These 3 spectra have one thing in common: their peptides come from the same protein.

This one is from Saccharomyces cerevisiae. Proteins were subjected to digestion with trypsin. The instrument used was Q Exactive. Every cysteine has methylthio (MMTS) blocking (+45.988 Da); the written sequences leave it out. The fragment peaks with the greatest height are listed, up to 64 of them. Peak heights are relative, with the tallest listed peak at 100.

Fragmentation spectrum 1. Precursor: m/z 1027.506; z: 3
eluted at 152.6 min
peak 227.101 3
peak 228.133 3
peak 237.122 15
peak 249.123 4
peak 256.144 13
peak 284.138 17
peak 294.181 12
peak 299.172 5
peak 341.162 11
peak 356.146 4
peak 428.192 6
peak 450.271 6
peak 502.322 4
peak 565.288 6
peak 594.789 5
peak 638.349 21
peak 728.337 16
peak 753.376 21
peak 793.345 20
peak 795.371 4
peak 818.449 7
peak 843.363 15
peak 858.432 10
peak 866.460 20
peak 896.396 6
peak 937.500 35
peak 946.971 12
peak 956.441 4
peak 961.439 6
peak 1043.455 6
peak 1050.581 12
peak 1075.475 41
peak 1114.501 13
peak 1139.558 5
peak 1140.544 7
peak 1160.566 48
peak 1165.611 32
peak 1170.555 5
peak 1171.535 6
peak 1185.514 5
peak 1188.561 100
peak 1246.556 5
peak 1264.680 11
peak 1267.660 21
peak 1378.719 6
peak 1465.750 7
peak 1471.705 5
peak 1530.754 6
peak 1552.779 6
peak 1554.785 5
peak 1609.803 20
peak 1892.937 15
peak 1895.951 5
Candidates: {"TYQERDPANLPWGSSNVDIAIDSTGVFK": "99%"}
Annotation:
mz,ion
1188.561,b(10)
1160.566,a(10)
1075.475,b(9)
937.500,y(9)
1165.611,y(11)
753.376,y(7)
638.349,y(6)
1609.803,y(16)
793.345,b(6)
866.460,y(8)
284.138,int. PW
1892.937,y(18)
237.122,a(2)
256.144,int. PW-28
1050.581,y(10)
946.971,y(18)(2+)
294.181,y(2)
1264.680,y(12)
341.162,int. PWG
1465.750,y(14)
961.439,b(8)
1552.779,y(15)
1378.719,y(13)
428.192,int. PWGS
450.271,y(4)
1171.535,b(10)-17
1170.555,b(10)-18
1471.705,b(12)
299.172,int. ANL
594.789,b(10)(2+)
228.133,int. NL

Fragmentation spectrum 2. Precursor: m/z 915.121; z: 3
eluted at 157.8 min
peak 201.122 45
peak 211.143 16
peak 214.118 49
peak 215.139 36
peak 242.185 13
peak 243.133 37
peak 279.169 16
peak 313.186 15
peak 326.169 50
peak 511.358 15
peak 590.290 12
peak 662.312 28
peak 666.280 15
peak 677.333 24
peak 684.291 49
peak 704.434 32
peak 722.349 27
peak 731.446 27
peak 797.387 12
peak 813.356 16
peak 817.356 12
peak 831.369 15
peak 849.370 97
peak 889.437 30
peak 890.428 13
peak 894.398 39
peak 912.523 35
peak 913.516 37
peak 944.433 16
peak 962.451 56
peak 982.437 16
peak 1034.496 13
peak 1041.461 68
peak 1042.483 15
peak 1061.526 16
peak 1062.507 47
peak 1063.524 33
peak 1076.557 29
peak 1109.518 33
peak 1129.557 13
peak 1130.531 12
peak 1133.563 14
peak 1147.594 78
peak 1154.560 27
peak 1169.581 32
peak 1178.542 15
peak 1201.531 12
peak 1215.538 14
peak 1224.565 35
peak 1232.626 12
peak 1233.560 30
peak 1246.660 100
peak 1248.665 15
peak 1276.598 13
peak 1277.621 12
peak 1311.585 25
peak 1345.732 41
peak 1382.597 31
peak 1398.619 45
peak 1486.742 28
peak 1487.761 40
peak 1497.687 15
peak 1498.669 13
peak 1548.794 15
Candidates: {"LKGVLGYTEDAVVSSDFLGDSHSSIF": "99%"}
Annotation:
mz,ion
1246.660,b(12)
849.370,y(8)
1147.594,b(11)
962.451,y(9)
1398.619,y(13)
1345.732,b(13)
1224.565,y(11)
1109.518,y(10)
1076.557,b(10)
731.446,b(7)
1311.585,y(12)
677.333,y(6)
944.433,y(9)-18
279.169,y(2)
1497.687,y(14)
831.369,y(8)-18
511.358,b(5)
242.185,b(2)
590.290,y(5)

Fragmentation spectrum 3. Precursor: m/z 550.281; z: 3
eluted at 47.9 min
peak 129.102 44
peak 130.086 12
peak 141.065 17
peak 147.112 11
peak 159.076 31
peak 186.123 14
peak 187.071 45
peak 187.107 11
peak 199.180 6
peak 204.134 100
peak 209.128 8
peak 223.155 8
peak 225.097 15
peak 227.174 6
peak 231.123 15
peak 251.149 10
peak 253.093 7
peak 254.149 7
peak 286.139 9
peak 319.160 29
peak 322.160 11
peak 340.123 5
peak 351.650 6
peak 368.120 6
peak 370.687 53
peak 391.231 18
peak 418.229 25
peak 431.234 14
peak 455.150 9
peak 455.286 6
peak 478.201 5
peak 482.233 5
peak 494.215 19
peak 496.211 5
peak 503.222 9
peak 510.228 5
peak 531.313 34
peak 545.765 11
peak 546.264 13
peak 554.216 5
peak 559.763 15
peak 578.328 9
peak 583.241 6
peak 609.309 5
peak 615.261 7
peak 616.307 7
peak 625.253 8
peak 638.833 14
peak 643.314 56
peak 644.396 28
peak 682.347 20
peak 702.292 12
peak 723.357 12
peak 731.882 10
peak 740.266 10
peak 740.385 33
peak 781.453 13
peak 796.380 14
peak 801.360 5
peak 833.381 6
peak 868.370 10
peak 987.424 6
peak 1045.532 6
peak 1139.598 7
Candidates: {"GEVSHDDKHIIVDGK": "99%"}
Annotation:
mz,ion
204.134,y(2)
187.071,b(2)
129.102,y(1)-18
531.313,y(5)
159.076,a(2)
319.160,y(3)
644.396,y(6)
418.229,y(4)
682.347,y(12)(2+)
494.215,b(9)-18(2+)
391.231,y(7)(2+)
559.763,b(10)(2+)
225.097,int. SH
186.123,y(2)-18
638.833,y(11)(2+)
781.453,y(7)
723.357,b(13)(2+)
130.086,y(1)-17
147.112,y(1)
187.107,y(2)-17
251.149,int. HI
731.882,y(13)(2+)
868.370,b(8)
455.150,int. SHDD
503.222,b(9)(2+)
286.139,b(3)
625.253,b(6)
223.155,int. HI-28
616.307,b(11)(2+)
1139.598,y(10)
253.093,int. HD
368.120,int. HDD
199.180,int. II-28
987.424,b(9)-18
227.174,int. II
340.123,int. SHD
510.228,b(5)
496.211,int. HDDK
482.233,a(5)

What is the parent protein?
Glyceraldehyde-3-phosphate dehydrogenase 3 (TDH3, P00359).

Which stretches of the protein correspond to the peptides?
GEVSHDDKHIIVDGK (56-70), TYQERDPANLPWGSSNVDIAIDSTGVFK (74-101), LKGVLGYTEDAVVSSDFLGDSHSSIF (268-293).

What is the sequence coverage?
The coverage comes to 69 of 332 residues, or 21%.